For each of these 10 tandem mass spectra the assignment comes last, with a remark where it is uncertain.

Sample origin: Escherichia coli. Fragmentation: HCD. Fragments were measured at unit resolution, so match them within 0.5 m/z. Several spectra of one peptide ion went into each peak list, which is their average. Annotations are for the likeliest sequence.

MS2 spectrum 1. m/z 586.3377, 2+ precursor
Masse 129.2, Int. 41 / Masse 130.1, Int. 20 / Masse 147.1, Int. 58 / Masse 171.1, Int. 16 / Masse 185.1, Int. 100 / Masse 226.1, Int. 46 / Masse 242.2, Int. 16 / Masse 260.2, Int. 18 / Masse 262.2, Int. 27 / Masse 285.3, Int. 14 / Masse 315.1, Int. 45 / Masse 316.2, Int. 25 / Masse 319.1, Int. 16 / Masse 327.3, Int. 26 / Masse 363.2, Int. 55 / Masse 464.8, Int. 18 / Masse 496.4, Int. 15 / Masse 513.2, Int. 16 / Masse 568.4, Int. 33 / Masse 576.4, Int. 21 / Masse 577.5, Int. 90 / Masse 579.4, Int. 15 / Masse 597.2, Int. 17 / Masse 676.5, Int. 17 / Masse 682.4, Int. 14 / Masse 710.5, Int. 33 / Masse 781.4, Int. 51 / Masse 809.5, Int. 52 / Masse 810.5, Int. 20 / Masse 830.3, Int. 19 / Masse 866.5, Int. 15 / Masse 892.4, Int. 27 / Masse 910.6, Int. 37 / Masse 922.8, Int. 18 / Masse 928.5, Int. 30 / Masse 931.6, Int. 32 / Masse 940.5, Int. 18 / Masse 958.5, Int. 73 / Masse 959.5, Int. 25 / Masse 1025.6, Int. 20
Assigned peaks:
129.2 → a1
147.1 → y1
226.1 → a2
262.2 → y2
363.2 → y3
496.4 → b4
577.5 → precursor-H2O²⁺
579.4 → b5-H2O
597.2 → b5
676.5 → y6
682.4 → a6
710.5 → b6
809.5 → b7
810.5 → b7 isotope
910.6 → b8
1025.6 → b9
Best match: RPEITLVTN[Deamidated]K
Estimated probability: 99%
Close rivals: -
Mods: deamidation on N9

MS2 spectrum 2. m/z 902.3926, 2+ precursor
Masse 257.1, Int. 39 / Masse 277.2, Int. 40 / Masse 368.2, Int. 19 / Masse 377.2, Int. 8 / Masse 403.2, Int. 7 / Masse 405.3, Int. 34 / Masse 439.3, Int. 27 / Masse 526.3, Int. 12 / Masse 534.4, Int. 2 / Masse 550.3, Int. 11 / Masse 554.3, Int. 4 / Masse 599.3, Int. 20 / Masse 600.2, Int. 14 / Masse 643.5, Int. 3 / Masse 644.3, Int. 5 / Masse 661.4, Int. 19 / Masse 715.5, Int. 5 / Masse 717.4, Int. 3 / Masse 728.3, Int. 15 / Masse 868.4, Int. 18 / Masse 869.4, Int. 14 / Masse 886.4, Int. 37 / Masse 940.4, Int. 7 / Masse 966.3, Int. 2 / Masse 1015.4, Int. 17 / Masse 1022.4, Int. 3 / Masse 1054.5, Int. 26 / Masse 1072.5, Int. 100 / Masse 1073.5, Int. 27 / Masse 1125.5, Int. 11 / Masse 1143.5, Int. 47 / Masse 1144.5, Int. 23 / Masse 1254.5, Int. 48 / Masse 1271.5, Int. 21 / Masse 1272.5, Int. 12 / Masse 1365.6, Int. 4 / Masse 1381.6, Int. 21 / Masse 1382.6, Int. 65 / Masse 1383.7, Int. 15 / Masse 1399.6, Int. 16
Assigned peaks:
277.2 → b2
377.2 → a3
405.3 → b3
599.3 → y5
643.5 → b5-H2O
644.3 → b5-NH3
661.4 → b5
715.5 → b6-NH3
728.3 → y6
868.4 → y8-H2O
886.4 → y8
1015.4 → y9
1054.5 → y10-H2O
1072.5 → y10
1073.5 → y10 isotope
1125.5 → y11-H2O
1143.5 → y11
1144.5 → y11 isotope
1254.5 → y12-NH3
1271.5 → y12
1272.5 → y12 isotope
1381.6 → y13-H2O
1382.6 → y13-NH3
1383.7 → y13-NH3 isotope
1399.6 → y13
Best match: YLQQQAGEGTEEHQDA
Estimated probability: 99%
Close rivals: -
Mods: none

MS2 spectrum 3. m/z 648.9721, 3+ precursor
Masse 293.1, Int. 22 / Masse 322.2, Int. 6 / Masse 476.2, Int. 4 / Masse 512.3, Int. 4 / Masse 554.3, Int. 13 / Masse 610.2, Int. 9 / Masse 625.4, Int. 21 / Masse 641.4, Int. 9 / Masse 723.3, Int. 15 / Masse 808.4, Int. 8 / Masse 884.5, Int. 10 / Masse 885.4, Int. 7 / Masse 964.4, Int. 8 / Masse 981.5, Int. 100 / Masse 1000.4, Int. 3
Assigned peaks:
293.1 → b2
322.2 → y2
554.3 → y4
625.4 → y5
723.3 → b6
808.4 → a7
884.5 → y7
885.4 → y7 isotope
964.4 → b8
981.5 → y8
Best match: YEMLDAIQPQMATMFR
Estimated probability: 90%
Close rivals: -
Mods: none

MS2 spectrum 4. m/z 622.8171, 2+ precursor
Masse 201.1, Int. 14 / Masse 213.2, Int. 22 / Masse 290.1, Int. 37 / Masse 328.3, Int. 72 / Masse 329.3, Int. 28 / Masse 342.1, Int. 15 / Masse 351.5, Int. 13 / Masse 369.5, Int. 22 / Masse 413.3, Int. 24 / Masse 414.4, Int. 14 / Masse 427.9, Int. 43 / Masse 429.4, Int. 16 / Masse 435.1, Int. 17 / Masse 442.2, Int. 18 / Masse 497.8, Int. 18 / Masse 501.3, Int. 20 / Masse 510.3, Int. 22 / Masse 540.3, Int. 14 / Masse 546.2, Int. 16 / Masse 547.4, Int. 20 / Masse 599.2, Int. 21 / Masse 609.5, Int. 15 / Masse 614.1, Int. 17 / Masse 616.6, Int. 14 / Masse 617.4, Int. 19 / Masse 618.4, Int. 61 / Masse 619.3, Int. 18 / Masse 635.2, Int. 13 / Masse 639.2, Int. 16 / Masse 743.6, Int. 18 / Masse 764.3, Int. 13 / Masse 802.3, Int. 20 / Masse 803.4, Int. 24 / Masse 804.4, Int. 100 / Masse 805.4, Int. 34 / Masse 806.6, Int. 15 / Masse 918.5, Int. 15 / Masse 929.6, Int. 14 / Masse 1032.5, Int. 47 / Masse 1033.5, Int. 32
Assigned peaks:
213.2 → b2
290.1 → y2
328.3 → b3
413.3 → a4
547.4 → y5
614.1 → precursor-H2O²⁺
618.4 → y6
619.3 → y6 isotope
804.4 → y7
805.4 → y7 isotope
1032.5 → y9
1033.5 → y9 isotope
Best match: VIDIWAAAN[Deamidated]DR
Estimated probability: 99%
Close rivals: -
Mods: deamidation on N9

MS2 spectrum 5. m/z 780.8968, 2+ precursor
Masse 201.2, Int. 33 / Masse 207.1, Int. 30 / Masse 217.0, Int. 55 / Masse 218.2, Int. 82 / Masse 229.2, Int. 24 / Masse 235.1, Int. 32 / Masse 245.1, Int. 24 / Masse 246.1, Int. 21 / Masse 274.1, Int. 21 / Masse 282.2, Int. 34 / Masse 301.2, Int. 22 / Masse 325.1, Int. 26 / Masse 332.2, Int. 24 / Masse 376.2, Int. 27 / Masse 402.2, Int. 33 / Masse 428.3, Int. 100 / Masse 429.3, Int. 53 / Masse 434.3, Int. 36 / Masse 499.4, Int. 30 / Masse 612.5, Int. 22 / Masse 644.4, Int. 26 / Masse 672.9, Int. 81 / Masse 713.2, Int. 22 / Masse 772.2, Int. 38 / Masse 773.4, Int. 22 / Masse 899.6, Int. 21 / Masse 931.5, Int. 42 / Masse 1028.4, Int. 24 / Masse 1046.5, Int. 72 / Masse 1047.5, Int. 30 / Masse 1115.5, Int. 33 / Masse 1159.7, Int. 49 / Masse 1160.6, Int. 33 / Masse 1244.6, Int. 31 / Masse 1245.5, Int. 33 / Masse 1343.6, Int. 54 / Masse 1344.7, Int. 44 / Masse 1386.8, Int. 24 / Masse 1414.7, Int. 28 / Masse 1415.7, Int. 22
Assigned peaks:
201.2 → y2-NH3
217.0 → b2
218.2 → y2
274.1 → b3
402.2 → b4
644.4 → y11²⁺
672.9 → y12²⁺
713.2 → b7-H2O
772.2 → precursor-H2O²⁺
931.5 → y8
1046.5 → y9
1047.5 → y9 isotope
1115.5 → b10
1159.7 → y10
1160.6 → y10 isotope
1244.6 → b11
1343.6 → b12
1344.7 → y12
1386.8 → a13
1414.7 → b13
1415.7 → b13 isotope
Best match: SEGQIDTLRDEVAK
Estimated probability: 99%
Close rivals: -
Mods: none

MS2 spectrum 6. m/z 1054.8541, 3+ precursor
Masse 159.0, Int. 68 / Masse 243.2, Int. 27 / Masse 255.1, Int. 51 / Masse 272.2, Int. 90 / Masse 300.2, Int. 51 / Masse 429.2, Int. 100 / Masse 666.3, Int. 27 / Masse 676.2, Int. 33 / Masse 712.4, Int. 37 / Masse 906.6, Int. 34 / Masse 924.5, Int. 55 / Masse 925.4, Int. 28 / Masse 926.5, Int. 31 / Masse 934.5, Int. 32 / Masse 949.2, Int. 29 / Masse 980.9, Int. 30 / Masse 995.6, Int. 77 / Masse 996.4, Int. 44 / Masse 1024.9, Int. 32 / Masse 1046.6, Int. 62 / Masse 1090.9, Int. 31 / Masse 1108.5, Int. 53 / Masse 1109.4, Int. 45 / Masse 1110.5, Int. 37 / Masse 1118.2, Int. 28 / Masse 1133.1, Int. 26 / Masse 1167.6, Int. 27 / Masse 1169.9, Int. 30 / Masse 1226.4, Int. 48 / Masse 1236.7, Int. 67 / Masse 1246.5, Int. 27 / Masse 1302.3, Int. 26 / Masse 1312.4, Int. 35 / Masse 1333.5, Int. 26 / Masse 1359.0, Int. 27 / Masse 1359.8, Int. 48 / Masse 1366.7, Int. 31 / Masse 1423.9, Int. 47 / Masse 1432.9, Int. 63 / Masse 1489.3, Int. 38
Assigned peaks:
159.0 → immonium W
243.2 → y2-NH3
272.2 → a2
300.2 → b2
429.2 → b3
712.4 → b6
924.5 → y7
925.4 → y7 isotope
949.2 → y24-H2O³⁺
995.6 → y8
996.4 → y8 isotope
1108.5 → y9
1109.4 → y9 isotope
1118.2 → y18²⁺
1226.4 → y20²⁺
1236.7 → y10
1302.3 → y22-H2O²⁺
1359.0 → y23-H2O²⁺ or y23-NH3²⁺
Best match: WLELGLTDEEKQNQLEQLAEQYDELK
Estimated probability: 90%
Close rivals: -
Mods: none

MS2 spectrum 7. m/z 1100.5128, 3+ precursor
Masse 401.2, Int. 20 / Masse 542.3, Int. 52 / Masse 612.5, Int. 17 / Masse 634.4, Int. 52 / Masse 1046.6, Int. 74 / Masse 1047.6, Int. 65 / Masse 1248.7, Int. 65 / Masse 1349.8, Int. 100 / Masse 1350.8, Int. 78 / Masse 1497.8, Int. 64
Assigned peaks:
401.2 → b4-NH3
634.4 → y5
1046.6 → y9
1248.7 → y11
1349.8 → y12
1350.8 → y12 isotope
Best match: SN[Deamidated]NTEPTWFPDSQNLAFTSDQAGRPQVYK
Estimated probability: 30%
Close rivals: SNN[Deamidated]TEPTWFPDSQNLAFTSDQAGRPQVYK (20%); SNNTEPTWFPDSQN[Deamidated]LAFTSDQAGRPQVYK (10%)
Positional isomers that this scan does not fully resolve.

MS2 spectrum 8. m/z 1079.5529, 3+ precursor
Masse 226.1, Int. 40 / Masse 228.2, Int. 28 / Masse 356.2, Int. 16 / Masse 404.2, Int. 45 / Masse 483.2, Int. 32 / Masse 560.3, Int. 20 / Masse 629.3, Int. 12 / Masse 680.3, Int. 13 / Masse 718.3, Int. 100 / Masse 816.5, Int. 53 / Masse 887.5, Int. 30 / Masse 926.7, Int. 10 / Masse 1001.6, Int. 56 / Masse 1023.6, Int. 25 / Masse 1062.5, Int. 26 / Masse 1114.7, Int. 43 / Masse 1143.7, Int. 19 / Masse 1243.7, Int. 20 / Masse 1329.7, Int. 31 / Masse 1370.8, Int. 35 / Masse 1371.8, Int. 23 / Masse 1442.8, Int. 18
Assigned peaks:
228.2 → b2
356.2 → y6-H2O²⁺
404.2 → y3
680.3 → b6-NH3
816.5 → y7
887.5 → y8
1001.6 → y9
1114.7 → y10
1370.8 → y12
1371.8 → y12 isotope
Best match: VQNNQISGGQLGGMPQAADQQLNASIIVQTR
Estimated probability: 90%
Close rivals: -
Mods: none

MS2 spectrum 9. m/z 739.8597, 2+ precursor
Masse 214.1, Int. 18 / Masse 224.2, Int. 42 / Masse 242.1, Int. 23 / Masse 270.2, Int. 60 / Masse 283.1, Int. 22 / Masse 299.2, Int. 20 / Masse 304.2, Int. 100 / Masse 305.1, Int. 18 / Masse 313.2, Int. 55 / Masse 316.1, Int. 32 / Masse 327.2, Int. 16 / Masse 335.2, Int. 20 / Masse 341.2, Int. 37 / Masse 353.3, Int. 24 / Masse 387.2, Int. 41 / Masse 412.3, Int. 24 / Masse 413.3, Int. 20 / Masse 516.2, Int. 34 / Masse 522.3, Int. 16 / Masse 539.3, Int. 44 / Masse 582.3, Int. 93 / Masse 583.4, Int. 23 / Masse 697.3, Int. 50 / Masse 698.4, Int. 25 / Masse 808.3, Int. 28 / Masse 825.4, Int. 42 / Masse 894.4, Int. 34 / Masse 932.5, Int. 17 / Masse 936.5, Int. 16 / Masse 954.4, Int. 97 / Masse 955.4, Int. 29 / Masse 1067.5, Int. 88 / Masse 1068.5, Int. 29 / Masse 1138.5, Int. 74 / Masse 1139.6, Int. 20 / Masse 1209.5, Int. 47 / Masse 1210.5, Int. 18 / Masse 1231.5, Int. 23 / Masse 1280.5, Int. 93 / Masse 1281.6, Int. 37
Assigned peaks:
242.1 → a3
270.2 → b3
304.2 → y2
313.2 → a4
341.2 → b4
412.3 → b5
582.3 → y4
583.4 → y4 isotope
697.3 → y5
698.4 → y5 isotope
808.3 → y6-NH3
825.4 → y6
936.5 → y7-H2O
954.4 → y7
955.4 → y7 isotope
1067.5 → y8
1068.5 → y8 isotope
1138.5 → y9
1139.6 → y9 isotope
1209.5 → y10
1210.5 → y10 isotope
1280.5 → y11
1281.6 → y11 isotope
Best match: VVAAAIEQN[Deamidated]YDER
Estimated probability: 99%
Close rivals: -
Mods: deamidation on N9

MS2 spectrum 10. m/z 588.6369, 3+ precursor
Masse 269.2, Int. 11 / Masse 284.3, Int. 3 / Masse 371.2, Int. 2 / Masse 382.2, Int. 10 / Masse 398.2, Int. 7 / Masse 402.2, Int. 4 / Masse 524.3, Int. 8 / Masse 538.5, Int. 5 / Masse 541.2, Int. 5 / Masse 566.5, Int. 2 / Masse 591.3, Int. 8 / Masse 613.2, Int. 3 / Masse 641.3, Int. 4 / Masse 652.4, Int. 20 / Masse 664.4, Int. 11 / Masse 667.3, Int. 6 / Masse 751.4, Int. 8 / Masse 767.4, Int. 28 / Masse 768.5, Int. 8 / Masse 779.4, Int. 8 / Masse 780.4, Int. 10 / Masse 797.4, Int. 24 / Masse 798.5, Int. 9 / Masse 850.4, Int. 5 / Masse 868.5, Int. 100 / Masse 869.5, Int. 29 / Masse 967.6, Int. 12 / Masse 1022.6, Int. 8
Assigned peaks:
398.2 → b3-H2O
524.3 → y4
652.4 → y6
667.3 → b6-NH3
767.4 → y7
768.5 → y7 isotope
779.4 → b7-H2O
780.4 → b7-NH3 or y15-H2O²⁺
797.4 → b7
798.5 → b7 isotope
850.4 → y8-H2O
868.5 → y8
869.5 → y8 isotope
967.6 → y9
Best match: WTQPGNIVTN[Deamidated]GAYTLK
Estimated probability: 90%
Close rivals: -
Mods: deamidation on N10